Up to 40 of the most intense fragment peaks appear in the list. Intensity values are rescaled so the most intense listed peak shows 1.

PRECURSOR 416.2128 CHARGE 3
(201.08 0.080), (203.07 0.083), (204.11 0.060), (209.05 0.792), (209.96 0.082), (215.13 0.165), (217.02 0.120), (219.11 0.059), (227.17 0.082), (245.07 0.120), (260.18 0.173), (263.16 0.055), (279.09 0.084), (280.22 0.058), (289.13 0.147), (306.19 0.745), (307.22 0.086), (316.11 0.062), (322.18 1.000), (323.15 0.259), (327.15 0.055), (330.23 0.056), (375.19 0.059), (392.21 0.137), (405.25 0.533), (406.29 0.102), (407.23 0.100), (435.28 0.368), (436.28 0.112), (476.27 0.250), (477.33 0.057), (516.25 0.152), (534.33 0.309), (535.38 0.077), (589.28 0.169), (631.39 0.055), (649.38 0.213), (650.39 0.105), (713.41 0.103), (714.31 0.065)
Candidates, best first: {"AHILYDEVMR": 0.99}
Chemical formula: C55H87N15O16S; Calculated monoisotopic mass: 1245.6176 Da; Precursor error: -0.8 ppm; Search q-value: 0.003; Measured neutral mass: 1245.617 Da
Peak assignments: 209.05 is b2, 289.13 is y2-NH3, 306.19 is y2, 322.18 is b3, 405.25 is y3, 406.29 is y3 iso1, 435.28 is b4, 436.28 is b4 iso1, 516.25 is y4-H2O, 534.33 is y4, 535.38 is y4 iso1, 631.39 is y5-H2O, 649.38 is y5, 650.39 is y5 iso1, 713.41 is b6

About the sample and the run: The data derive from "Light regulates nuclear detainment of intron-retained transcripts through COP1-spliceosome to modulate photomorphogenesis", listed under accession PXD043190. Species: Arabidopsis thaliana. Conditions of this sample: genotype: DCS5 overexpression (YFP tag); treatment: immunoprecipitation bait DCS5 (YFP tag). Cleavage enzyme: trypsin. These are HCD spectra acquired on Orbitrap Fusion. MS2 resolution: low (0.5 m/z tolerance).